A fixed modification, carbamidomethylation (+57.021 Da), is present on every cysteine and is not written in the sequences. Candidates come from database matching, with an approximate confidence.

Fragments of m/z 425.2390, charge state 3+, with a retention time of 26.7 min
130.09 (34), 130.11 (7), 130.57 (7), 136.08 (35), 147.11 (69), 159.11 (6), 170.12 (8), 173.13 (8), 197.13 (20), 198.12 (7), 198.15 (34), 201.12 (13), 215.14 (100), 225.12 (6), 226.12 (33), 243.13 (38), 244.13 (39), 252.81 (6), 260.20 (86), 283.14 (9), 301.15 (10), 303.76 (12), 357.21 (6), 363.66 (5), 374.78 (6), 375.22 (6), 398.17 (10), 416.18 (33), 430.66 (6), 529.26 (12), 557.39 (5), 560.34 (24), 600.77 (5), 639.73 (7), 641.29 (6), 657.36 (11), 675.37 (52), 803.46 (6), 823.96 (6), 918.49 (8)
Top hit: IELDKN(deam)GKDLK
Match confidence: 99%
Runners-up: n/a
Modified residues: deamidation on N6
Elemental formula: C55H96N14O20
Explained intensity: 66%
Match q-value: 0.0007
Organism: Equus caballus
Measured neutral mass: 1272.695 Da
Identified fragments:
215.14	a2
260.20	y2
147.11	y1
675.37	y6
244.13	int(DK)
243.13	b2
130.09	y1-NH3
416.18	int(DKN(deam)G)
560.34	y5
657.36	y6-H2O
301.15	int(KN(deam)G)
918.49	y8
225.12	b2-H2O
357.21	y3-H2O
803.46	y7
375.22	y3

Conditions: The material is from Equus caballus. Label-free proteomics of horse cheek tooth dental pulp to characterise protein changes with ageing and dental disease. Teeth came from mature adult, old healthy and diseased (apical infection) horses, with old healthy teeth as age-matched controls for disease. Sample conditions: material: dental pulp of cheek tooth; extract: guanidine hydrochloride extract. The protease here was trypsin. Tandem mass spectra were obtained on Q Exactive HF.